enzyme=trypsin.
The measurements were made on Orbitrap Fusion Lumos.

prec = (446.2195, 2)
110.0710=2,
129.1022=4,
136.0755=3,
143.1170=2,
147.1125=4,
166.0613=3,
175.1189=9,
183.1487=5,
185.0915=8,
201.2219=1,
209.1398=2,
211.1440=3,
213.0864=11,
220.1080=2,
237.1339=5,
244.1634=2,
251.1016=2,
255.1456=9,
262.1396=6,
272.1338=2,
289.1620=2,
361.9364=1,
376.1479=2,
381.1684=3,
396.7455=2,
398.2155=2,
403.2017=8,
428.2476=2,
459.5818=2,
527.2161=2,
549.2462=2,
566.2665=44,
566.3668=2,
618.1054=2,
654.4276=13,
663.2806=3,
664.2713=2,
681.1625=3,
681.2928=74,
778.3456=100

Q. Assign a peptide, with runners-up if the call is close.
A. LPDYNNR
ID confidence: near certain
Competing matches: none close

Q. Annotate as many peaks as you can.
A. 136.0755 (immonium Y); 175.1189 (y1); 183.1487 (a2); 185.0915 (PD-CO internal); 211.1440 (b2); 213.0864 (PD internal); 272.1338 (y2-NH3); 289.1620 (y2); 376.1479 (PDY internal); 381.1684 (y6-NH3++); 403.2017 (y3); 549.2462 (y4-NH3); 566.2665 (y4); 663.2806 (y5-H2O); 664.2713 (y5-NH3); 681.2928 (y5); 778.3456 (y6)

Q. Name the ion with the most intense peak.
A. Ion y6 is the peak at m/z 778.3456: the last 6 residues (PDYNNR), charge 1+.

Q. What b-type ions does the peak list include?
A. b2.